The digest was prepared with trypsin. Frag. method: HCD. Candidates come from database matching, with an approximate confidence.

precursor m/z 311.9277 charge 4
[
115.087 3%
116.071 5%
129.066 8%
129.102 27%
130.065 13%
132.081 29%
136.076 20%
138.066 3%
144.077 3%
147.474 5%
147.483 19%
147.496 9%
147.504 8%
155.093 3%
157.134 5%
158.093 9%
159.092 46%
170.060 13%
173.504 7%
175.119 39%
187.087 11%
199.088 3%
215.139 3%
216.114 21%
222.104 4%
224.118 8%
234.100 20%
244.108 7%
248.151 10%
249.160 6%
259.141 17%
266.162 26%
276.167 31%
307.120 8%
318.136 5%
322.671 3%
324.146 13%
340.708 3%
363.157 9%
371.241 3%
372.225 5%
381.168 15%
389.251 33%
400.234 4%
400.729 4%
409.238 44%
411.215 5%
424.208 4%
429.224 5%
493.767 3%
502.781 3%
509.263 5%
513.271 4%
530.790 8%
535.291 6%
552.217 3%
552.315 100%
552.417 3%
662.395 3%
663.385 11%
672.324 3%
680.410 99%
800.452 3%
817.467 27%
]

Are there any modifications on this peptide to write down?
No modifications to list.

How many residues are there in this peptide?
10 residues.

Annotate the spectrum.
175.119 -> y1+, 276.167 -> y2+, 389.251 -> y3+, 552.315 -> y4+, 680.410 -> y5+, 340.708 -> y5++, 817.467 -> y6+, 409.238 -> y6++, 530.790 -> y8++, 158.093 -> y1-NH3+, 259.141 -> y2-NH3+, 371.241 -> y3-H2O+, 372.225 -> y3-NH3+, 535.291 -> y4-NH3+, 662.395 -> y5-H2O+, 663.385 -> y5-NH3+, 400.234 -> y6-H2O++, 400.729 -> y6-NH3++, 493.767 -> y7-NH3++, 157.134 -> a2+, 129.066 -> int. AG, 215.139 -> int. LT, 216.114 -> int. GW-CO, 244.108 -> int. GW, 266.162 -> int. HK, 324.146 -> int. WH, 381.168 -> int. GWH, 429.224 -> int. HKY, 509.263 -> int. GWHK, 136.076 -> immonium Y, 159.092 -> immonium W

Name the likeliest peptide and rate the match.
LAGWHKYLTR [99%]

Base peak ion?
What appears at m/z 552.315 is y4+, namely the last 4 residues (YLTR), charge 1+.

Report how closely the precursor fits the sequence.
The theoretical m/z is 311.9279, which gives an error of -0.7 ppm.

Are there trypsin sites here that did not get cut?
The peptide has 1, after K6.

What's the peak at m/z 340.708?
Peak at m/z 340.708, assigned y5++: the last 5 residues (KYLTR), charge 2+.